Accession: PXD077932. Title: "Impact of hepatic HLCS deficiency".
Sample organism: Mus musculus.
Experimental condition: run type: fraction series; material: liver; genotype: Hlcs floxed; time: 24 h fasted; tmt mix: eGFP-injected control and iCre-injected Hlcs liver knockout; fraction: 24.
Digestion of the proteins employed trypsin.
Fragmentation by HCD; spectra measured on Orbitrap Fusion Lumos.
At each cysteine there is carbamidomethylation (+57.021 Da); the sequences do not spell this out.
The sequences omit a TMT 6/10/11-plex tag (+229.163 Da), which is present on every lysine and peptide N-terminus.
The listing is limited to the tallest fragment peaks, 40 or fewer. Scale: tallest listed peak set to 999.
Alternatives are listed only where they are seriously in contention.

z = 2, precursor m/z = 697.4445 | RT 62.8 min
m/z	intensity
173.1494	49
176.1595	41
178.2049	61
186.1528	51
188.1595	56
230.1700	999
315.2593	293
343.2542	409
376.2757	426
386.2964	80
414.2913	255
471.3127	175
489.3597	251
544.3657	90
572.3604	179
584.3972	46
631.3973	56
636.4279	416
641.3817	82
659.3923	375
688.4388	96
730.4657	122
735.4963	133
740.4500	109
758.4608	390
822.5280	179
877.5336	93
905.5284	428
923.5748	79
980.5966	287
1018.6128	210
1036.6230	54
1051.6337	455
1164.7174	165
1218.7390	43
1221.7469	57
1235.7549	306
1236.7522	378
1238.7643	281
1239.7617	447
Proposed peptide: LAGTSVFLK
Confidence: very strong
Monoisotopic mass: 1392.8746 Da; Error: -0.1 ppm; Matched intensity: 77%; Backbone bonds with an ion: 8 of 8; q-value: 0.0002; Protein: L-serine dehydratase/L-threonine deaminase (Sds, Q8VBT2); Protein positions: 22-30; Observed mass: 1392.874 Da; Stretches of unproven order: none
Ion assignments:
230.1700 intact tag
315.2593 a1
343.2542 b1
376.2757 y1
386.2964 a2
414.2913 b2
471.3127 b3
489.3597 y2
544.3657 a4
572.3604 b4
631.3973 a5
636.4279 y3
641.3817 b5-18
659.3923 b5
688.4388 prec-18^2+
730.4657 a6
735.4963 y4
740.4500 b6-18
758.4608 b6
822.5280 y5
877.5336 a7
905.5284 b7
923.5748 y6
980.5966 y7
1018.6128 b8
1051.6337 y8